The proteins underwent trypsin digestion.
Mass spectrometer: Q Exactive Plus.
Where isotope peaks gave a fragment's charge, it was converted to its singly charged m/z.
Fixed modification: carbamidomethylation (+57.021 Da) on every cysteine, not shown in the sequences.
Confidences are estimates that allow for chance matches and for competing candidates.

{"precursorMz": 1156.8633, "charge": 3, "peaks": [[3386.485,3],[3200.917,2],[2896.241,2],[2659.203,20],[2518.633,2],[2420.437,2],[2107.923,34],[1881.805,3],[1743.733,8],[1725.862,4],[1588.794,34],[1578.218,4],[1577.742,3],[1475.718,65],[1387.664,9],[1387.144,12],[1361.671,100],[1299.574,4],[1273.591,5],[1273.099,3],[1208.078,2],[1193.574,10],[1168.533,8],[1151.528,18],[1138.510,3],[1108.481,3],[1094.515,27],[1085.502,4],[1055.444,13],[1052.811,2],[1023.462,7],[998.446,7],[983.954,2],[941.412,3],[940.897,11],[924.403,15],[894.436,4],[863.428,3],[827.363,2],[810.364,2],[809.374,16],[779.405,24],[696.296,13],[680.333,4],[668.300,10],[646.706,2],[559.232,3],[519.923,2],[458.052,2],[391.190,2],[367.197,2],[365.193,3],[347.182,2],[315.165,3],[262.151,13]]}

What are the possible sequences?
1) NTVDEHLDMLMFCHHLNPAVAEDVAFAESR [near certain]

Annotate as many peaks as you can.
y2 262.151; b3 315.165; internal HLN 365.193; y3 391.190; b5 559.232; a6 668.300; y6 680.333; b6 696.296; y7 779.405; b7 809.374; y16^2 863.428; y8 894.436; b8 924.403; b15^2 940.897; y9 1023.462; b9 1055.444; y19^2 1085.502; y10 1094.515; b19^2 1138.510; b10 1168.533; y11 1193.574; y22^2 1273.099; y22^2 isotope 1273.591; b11 1299.574; y13 1361.671; y24^2 1387.144; y14 1475.718; y27^2 1577.742; y15 1588.794; y16 1725.862; b14 1743.733; b17 2107.923

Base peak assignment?
The ion y13 gives the peak at m/z 1361.671; it corresponds to the last 13 residues (PAVAEDVAFAESR), charge 1+.

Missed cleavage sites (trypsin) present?
No.

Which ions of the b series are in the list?
b3, b5, b6, b7, b8, b9, b10, b11, b14, b15, b17 and b19.

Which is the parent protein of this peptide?
Urease subunit alpha (ureC1, A0A060HK93), residues 315 to 344.